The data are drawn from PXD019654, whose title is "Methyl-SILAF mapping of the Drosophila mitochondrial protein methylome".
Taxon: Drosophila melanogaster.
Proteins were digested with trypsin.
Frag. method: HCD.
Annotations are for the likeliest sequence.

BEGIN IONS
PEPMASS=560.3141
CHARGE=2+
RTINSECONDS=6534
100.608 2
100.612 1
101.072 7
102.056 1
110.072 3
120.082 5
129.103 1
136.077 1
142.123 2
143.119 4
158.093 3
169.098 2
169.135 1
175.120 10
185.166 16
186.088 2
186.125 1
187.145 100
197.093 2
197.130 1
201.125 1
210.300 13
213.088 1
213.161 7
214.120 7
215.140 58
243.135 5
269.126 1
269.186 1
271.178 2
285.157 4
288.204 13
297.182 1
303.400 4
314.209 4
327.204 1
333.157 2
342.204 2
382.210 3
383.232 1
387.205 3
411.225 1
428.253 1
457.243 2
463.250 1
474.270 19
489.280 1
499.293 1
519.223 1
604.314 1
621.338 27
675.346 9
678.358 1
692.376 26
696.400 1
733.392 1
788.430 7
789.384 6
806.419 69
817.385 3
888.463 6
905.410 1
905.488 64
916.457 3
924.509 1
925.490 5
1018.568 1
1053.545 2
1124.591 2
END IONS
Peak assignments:
187.145 a2
806.419 y7
905.488 y8
215.140 b2
621.338 y5
692.376 y6
474.270 y4
185.166 int LV-CO
288.204 y2
175.120 y1
675.346 y6-NH3
214.120 int VN
213.161 int LV
888.463 y8-NH3
120.082 Imm-F
243.135 int EL
285.157 int VNA
314.209 b3
158.093 y1-NH3
271.178 y2-NH3
186.088 int NA
333.157 int NAF
457.243 y4-NH3
327.204 int LVN
411.225 b4-NH3
604.314 y5-NH3
499.293 b5
186.125 int VN-CO
197.130 b2-H2O
102.056 Imm-E
1018.568 y9
428.253 b4
Shortlist:
1) TLVNAFGELR, 0.99
Precursor error: +4.7 ppm
Explained intensity: 83%
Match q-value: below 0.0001
Observed mass: 1118.614 Da
Order not shown by the fragments: G7-E8